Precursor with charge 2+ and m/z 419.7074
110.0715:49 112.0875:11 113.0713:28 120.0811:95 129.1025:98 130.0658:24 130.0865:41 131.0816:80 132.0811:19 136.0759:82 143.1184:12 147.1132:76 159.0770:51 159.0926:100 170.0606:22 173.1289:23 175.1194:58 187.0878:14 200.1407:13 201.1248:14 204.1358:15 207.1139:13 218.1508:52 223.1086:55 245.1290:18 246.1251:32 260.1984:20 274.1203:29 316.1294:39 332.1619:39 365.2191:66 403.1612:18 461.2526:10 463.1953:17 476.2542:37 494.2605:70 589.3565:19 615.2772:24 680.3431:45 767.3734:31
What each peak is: y1 +K 147.1132, y2 +A 218.1508, y3 +F 365.2191, y4 +E 494.2605, y5 +W 680.3431, b2 +SA 159.0770, y1-H2O 129.1025, y1-NH3 130.0865, y2-H2O 200.1407, y2-NH3 201.1248, y4-H2O 476.2542, y5-NH3(2+) 332.1619, a2 131.0816, int WE 316.1294, int WEF 463.1953, immonium F 120.0811, immonium W 159.0926
Interpretation: SAWEFAK
Chance of being right: 0.70
Next best: ASWEFAK (0.15)
Different peptides fit this precursor.
Observed mass: 837.400 Da

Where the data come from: Proteins were proteolysed with trypsin. Fragment ions were generated by HCD.